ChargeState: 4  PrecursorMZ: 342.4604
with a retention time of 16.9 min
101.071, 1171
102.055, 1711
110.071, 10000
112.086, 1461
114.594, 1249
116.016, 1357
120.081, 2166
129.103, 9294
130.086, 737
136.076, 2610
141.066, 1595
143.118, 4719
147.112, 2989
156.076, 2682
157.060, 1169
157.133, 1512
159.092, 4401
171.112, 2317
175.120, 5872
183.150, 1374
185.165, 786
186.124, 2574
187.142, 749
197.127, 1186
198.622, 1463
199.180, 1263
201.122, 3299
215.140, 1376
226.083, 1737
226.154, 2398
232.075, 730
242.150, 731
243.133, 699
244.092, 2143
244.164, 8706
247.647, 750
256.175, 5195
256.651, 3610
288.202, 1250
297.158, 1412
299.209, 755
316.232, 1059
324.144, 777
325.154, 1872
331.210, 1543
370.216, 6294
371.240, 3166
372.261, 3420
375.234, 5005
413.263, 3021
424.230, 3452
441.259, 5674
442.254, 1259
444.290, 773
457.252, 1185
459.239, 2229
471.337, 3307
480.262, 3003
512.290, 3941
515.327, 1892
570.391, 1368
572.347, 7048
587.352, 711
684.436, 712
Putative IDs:
  RVNALENVVKPK: 0.99
Mods: none
Chemical formula: C60H107N19O17
Intensity explained: 37%
Backbone bonds with an ion: 9 of 11
Species: Arabidopsis thaliana
Observed mass: 1365.812 Da
Stretches of unproven order: R1-V2, L5-E6
Assigned peaks: 129.103 = y1-H2O, 244.164 = y2, 370.216 = b3, 441.259 = b4, 256.175 = b2, 424.230 = b4-NH3, 372.261 = y3, 471.337 = y4, 413.263 = a4, 147.112 = y1, 226.154 = y2-H2O, 120.081 = b2-NH3²⁺, 102.055 = immonium E, 112.086 = immonium R-NH3, 570.391 = y5, 130.086 = y1-NH3, 684.436 = y6

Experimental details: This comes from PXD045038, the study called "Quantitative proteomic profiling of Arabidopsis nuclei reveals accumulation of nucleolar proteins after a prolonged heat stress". The origin of the sample is Arabidopsis thaliana. Percoll-gradient nuclei isolation from seedlings; nuclear proteins stacked in SDS-PAGE gel, in-gel trypsin digestion; nanoAcquity nanoLC coupled to Q Exactive Plus, data-dependent acquisition, label-free XIC quantification (Proline). Sample conditions: strain: Col-0; material: seedling nuclei; time: 15-day-old seedlings; medium: MS medium with 1% sucrose; extract: nuclear protein extract. Proteins were subjected to digestion with trypsin. Acquisition was done on Q Exactive Plus.